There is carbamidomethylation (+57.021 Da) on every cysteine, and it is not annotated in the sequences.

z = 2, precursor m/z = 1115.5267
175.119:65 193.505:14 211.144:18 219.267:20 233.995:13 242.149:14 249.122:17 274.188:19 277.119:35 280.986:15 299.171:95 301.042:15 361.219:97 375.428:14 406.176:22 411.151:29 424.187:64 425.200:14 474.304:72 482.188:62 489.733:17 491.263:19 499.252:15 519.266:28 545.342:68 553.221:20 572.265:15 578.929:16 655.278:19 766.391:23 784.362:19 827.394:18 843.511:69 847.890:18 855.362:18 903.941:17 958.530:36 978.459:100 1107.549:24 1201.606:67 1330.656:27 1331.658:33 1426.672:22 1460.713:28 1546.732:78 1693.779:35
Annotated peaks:
  175.119 y1
  242.149 int QL
  249.122 a2
  274.188 y2
  277.119 b2
  299.171 int GQL
  361.219 y3
  406.176 b3-18
  424.187 b3
  474.304 y4
  519.266 b4-18
  545.342 y5
  843.511 y8
  903.941 y16^2
  958.530 y9
  1201.606 y11
  1330.656 y12
  1331.658 y12 isotope
  1546.732 y14
  1693.779 y15
Match: EFFIM[Oxidation]SEENEDGQLALSVR, probability 0.99
Modifications: oxidation on M5; Formula: C96H148N24O35S; Explained intensity: 61%; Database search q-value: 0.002; Order not shown by the fragments: E1-F2, S6-E7, N9-E10, G12-L14

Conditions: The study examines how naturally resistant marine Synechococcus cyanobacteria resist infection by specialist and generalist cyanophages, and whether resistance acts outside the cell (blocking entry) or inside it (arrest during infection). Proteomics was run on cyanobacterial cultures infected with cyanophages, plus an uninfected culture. The sample: organism: Synechococcus; treatment: cyanophage infection. The protein sample was treated with trypsin for digestion. MS/MS on Q Exactive, fragmentation by HCD.